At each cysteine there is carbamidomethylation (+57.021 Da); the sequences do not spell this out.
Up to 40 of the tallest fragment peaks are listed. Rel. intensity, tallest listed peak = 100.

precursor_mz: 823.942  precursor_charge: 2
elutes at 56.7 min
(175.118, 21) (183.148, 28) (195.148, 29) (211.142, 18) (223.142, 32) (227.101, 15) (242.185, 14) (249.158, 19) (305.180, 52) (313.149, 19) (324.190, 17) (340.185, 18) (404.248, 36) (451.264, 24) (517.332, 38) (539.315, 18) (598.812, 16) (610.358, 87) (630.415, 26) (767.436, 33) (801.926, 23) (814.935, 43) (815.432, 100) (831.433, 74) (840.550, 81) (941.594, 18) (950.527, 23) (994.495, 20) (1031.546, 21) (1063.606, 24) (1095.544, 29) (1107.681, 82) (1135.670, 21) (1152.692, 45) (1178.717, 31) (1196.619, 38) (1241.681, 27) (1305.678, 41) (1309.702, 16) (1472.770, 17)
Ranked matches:
* PTNDRLSALVEIYR: almost certain
Modifications: none; Share of listed intensity explained: 32%; Cleavages seen: 7 of 13; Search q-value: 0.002; Cleavage: one end was not made by the enzyme
Labelled peaks: y1 175.118; b3 313.149; y3 451.264; b11²⁺ 598.812; y10²⁺ 610.358; parent-H2O²⁺ 814.935; parent-NH3²⁺ 815.432; y8 950.527; y9 1063.606; b11 1196.619; b12 1309.702; b13 1472.770

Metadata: Protease used: trypsin. Recorded with HCD fragmentation (instrument: Orbitrap Fusion Lumos).